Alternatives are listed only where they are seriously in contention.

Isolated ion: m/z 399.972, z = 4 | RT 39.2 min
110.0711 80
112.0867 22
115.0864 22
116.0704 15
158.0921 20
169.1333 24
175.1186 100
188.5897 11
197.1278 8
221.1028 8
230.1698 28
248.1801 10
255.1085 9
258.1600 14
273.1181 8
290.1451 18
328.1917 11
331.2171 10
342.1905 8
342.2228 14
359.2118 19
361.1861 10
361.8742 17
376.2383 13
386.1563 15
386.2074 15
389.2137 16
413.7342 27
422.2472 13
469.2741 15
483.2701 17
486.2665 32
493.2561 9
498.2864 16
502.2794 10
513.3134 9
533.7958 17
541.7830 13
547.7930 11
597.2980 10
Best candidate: (+229.16)-ERPVDREPVDR, secure
Explained intensity: 61% | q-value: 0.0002 | Protein: Tether containing UBX domain for GLUT4 (ASPSCR1, Q9BZE9) | Protein positions: 310-320 | Protein's organism: Homo sapiens | Measured neutral mass: 1595.859 Da
Peaks accounted for: 112.0867 (imm R-NH3), 158.0921 (y1-NH3), 169.1333 (int. PV-CO), 175.1186 (y1), 197.1278 (int. PV), 230.1698 (tag ion), 258.1600 (b2++), 273.1181 (y2-NH3), 290.1451 (y2), 328.1917 (b6+++), 331.2171 (a1), 359.2118 (b1), 386.2074 (y6++), 389.2137 (y3), 413.7342 (b5++), 483.2701 (b6-NH3++), 486.2665 (y4), 493.2561 (y8++), 498.2864 (b2-NH3), 541.7830 (y9++), 547.7930 (b7-NH3++), 597.2980 (y5-H2O)

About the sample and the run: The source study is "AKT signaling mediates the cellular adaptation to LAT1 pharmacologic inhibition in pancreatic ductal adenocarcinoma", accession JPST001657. Sample from Homo sapiens. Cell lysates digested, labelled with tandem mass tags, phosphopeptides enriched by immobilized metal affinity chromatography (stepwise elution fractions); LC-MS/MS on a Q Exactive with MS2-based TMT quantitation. Conditions of this sample: strain: MIA PaCa-2; material: cells. For digestion, trypsin was used. Recorded on Q Exactive.